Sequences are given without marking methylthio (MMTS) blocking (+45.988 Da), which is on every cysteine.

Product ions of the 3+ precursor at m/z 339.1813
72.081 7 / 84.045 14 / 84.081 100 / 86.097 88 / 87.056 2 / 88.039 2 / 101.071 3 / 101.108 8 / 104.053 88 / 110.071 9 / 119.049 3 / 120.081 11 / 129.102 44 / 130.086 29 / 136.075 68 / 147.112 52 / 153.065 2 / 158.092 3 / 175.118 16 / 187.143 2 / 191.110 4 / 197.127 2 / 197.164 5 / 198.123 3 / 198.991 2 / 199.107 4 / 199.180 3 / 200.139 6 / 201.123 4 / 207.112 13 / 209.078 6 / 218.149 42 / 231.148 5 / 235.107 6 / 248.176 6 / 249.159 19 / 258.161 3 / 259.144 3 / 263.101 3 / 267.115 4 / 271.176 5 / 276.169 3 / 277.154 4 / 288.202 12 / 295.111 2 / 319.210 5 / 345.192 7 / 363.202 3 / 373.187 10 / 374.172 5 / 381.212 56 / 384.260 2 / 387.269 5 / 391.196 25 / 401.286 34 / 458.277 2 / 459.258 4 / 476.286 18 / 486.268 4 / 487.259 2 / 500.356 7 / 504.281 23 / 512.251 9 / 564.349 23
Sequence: KFDLMYAK
Estimated confidence: confident
Elemental formula: C48H74N10O12S
Precursor mass error: +1.2 ppm
Intensity explained: 77%
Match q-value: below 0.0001
Peak assignments:
84.08 Imm-K-NH3
86.10 Imm-L/I
88.04 Imm-D
101.11 a1
104.05 Imm-M
120.08 Imm-F
129.10 y1-H2O
130.09 y1-NH3
136.08 Imm-Y
147.11 y1
191.11 y3²⁺
200.14 y2-H2O
201.12 y2-NH3
207.11 int. YA-CO
218.15 y2
235.11 int. YA
248.18 a2
258.16 b2-H2O
259.14 b2-NH3
263.10 int. FD
267.12 int. MY-CO
276.17 b2
295.11 int. MY
363.20 a3
373.19 b3-H2O
374.17 b3-NH3
381.21 y3
391.20 b3
476.29 a4
486.27 b4-H2O
487.26 b4-NH3
504.28 b4
512.25 y4

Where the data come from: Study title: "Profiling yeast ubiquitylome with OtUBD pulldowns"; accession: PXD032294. The sample was prepared from Saccharomyces cerevisiae. Experimental condition: material: whole cell lysate, affinity pulldown eluate; medium: YPD; time: mid-exponential phase. Proteolysis was carried out with trypsin. The peptides were measured on Q Exactive.